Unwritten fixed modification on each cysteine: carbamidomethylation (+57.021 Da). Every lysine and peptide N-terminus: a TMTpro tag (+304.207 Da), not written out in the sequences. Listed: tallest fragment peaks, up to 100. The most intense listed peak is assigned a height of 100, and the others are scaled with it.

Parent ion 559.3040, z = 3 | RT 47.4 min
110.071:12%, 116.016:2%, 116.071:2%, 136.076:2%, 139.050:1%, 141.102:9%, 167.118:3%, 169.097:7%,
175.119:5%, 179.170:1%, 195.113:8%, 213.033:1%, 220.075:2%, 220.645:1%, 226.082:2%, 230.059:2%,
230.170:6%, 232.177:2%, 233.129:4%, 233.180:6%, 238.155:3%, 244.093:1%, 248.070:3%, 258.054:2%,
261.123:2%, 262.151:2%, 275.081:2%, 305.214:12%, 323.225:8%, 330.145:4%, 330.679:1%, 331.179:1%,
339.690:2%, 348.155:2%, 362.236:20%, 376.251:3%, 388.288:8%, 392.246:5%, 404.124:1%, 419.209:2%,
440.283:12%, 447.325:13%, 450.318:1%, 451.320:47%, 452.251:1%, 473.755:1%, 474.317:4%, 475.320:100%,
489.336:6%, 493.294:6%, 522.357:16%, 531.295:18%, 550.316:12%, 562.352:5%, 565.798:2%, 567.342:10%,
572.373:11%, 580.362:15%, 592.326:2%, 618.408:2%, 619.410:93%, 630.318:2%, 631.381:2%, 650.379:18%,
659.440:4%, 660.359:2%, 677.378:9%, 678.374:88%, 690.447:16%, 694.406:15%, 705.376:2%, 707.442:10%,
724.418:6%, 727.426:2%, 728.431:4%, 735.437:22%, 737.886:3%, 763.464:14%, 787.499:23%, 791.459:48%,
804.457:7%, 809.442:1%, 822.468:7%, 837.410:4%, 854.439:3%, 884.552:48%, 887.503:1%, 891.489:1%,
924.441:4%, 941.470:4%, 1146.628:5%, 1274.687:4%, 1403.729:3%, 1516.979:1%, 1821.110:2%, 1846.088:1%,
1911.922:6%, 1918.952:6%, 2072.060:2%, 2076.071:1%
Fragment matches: 475.320 -> b2+; 451.320 -> y1+; 735.437 -> b4+; 362.236 -> b1+; 580.362 -> y2+; 694.406 -> y3+; 447.325 -> a2+; 305.214 -> intact tag; 572.373 -> b3+; 707.442 -> a4+; 677.378 -> y3-NH3+; 822.468 -> b5+; 804.457 -> b5-H2O+; 562.352 -> y2-H2O+; 837.410 -> y4-NH3+; 924.441 -> y5-NH3+; 941.470 -> y5+; 330.145 -> internal PYS-H2O; 854.439 -> y4+; 348.155 -> internal PYS; 136.076 -> imm(Y); 419.209 -> y4-NH3++; 404.124 -> internal CNE
Top hit: GLPYSCNEK (99%)
PTMs: only the fixed ones; Chemical formula: C61[13C]14H120N14[15N]4O22S; Monoisotopic mass: 1674.8896 Da; Backbone bonds with an ion: 8 of 8; Protein's organism: Rattus norvegicus; Observed mass: 1674.890 Da

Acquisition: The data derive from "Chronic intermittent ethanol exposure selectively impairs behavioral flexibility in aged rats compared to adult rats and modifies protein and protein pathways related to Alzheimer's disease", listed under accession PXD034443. Taxon: Rattus norvegicus. Sample details: material: hippocampus; time: aged (70 weeks old at start); tmt mix: ethanol gavage and water gavage rats; fraction: 6. The digesting enzyme was trypsin. The mass spectrometer was Q Exactive HF.